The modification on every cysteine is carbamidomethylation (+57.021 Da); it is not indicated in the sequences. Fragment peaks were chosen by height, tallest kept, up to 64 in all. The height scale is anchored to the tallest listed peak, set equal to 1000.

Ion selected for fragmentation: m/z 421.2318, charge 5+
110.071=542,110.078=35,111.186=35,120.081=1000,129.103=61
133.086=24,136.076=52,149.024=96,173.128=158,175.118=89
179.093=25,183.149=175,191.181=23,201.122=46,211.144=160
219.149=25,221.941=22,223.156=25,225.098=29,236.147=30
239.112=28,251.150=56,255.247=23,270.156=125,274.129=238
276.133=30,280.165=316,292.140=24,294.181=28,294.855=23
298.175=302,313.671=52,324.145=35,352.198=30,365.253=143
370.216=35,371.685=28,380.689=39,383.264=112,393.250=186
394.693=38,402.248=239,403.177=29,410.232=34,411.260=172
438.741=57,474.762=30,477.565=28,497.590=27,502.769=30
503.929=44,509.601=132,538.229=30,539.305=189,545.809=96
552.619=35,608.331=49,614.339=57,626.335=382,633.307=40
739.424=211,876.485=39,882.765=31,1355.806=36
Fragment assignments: y1 = 175.12; y3 = 402.25; y4 = 539.31; y4^2 = 270.16; y5 = 626.34; y5^2 = 313.67; y6 = 739.42; y6^2 = 370.22; y7 = 876.49; y7^2 = 438.74; y9^2 = 545.81; y10^2 = 614.34; b2 = 211.14; b3 = 298.18; b4 = 411.26; y5-18 = 608.33; b3-18 = 280.17; b4-18 = 393.25; a2 = 183.15; a4 = 383.26; int(LS-28) = 173.13; int(LS) = 201.12; int(LH-28) = 223.16; int(SH) = 225.10; int(HT) = 239.11; int(LH) = 251.15; int(FQ) = 276.13; int(HTL) = 352.20; immonium H = 110.07; immonium F = 120.08
Peptide candidates: {"PLSLFQTSHTLHLSHLNR via the M+1 peak": "highly likely, 90%"}
Modified residues: none | Molecular formula: C94H149N29O26 | Calculated monoisotopic mass: 2100.1229 Da | Bond coverage: 11 of 17 | Protein: Cell cycle and apoptosis regulator protein 2 (CCAR2, Q8N163) | Taxon: Homo sapiens | Precursor neutral mass: 2101.123 Da (M+1 peak)

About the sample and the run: Source organism: Homo sapiens. Proteolytic enzyme: trypsin. The fragments were produced by HCD.